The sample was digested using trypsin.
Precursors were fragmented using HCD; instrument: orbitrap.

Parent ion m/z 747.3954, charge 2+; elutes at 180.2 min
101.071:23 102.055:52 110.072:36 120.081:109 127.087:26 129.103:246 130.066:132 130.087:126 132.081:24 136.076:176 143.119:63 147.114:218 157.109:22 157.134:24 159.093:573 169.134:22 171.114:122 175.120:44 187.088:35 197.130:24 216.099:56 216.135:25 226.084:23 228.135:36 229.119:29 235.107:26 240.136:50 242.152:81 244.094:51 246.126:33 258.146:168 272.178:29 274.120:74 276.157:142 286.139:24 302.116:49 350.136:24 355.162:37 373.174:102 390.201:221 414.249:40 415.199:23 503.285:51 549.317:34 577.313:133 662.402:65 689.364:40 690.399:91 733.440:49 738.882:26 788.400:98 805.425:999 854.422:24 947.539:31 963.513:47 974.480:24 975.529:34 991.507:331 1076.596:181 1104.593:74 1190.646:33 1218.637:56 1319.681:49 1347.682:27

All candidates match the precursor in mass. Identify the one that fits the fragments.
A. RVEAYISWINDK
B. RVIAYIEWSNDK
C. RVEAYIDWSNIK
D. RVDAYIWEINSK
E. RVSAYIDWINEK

Final answer: E, RVSAYIDWINEK.

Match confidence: 0.99
Peak annotations: 805.425 [b7], 159.093 [Imm-W], 991.507 [b8], 129.103 [y1-H2O], 390.201 [y3], 147.114 [y1], 1076.596 [a9], 136.076 [Imm-Y], 258.146 [y2-H2O], 276.157 [y2], 577.313 [b5], 130.087 [y1-NH3], 373.174 [y3-NH3], 788.400 [b7-NH3], 690.399 [b6], 1104.593 [b9], 274.120 [int DW-CO], 662.402 [a6], 216.099 [int NE-CO], 1218.637 [b10], 102.055 [Imm-E], 244.094 [int NE], 503.285 [y4], 1319.681 [y11-H2O], 302.116 [int DW], 963.513 [a8], 689.364 [y5], 414.249 [b4], 228.135 [int IN], 549.317 [a5], 1190.646 [a10], 229.119 [int ID], 1347.682 [b11], 738.882 [p-NH3++], 974.480 [b8-NH3], 226.084 [int NE-H2O], 415.199 [int IDW]